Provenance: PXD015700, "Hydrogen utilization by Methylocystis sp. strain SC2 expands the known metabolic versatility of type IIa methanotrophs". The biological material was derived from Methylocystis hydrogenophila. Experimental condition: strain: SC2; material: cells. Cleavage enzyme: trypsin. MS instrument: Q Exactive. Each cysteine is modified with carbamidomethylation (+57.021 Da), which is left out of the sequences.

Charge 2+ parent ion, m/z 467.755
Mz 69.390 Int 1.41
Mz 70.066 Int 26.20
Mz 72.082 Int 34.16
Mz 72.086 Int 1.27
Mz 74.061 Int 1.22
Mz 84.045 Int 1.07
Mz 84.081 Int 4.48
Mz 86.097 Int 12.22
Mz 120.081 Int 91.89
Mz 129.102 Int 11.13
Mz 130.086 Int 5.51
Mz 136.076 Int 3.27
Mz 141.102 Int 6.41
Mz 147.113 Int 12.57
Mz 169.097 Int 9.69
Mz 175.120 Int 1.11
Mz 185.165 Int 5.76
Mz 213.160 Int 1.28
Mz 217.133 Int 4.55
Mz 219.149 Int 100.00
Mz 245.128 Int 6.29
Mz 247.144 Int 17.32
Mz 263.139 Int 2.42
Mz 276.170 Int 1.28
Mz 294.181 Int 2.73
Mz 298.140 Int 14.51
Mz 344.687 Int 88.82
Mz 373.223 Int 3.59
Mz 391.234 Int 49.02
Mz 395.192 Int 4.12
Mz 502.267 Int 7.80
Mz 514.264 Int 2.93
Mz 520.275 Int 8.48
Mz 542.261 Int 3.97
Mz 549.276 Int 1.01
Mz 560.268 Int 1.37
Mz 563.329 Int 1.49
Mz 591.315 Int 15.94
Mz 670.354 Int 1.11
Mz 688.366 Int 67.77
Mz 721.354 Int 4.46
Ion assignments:
y1 +K: 147.11
y2 +F: 294.18
y3 +P: 391.23
y4 +E: 520.28
y5 +A: 591.32
y6 +P: 688.37
y6^2: 344.69
b2 +FV: 247.14
y1-H2O: 129.10
y1-NH3: 130.09
y2-H2O: 276.17
y3-H2O: 373.22
y4-H2O: 502.27
y6-H2O: 670.35
a2: 219.15
int PA-CO: 141.10
int PA: 169.10
int PF-CO: 217.13
int PF: 245.13
int PAE: 298.14
int PAEP: 395.19
int PAEPF: 542.26
Imm-P: 70.07
Imm-V: 72.08
Imm-E-H2O: 84.05
Imm-K-NH3: 84.08
Imm-F: 120.08
Best hit: FVPAEPFK
Match probability: 99%
Modifications: none
Elemental formula: C47H67N9O11
Bonds covered: 6 of 7
Observed mass: 933.495 Da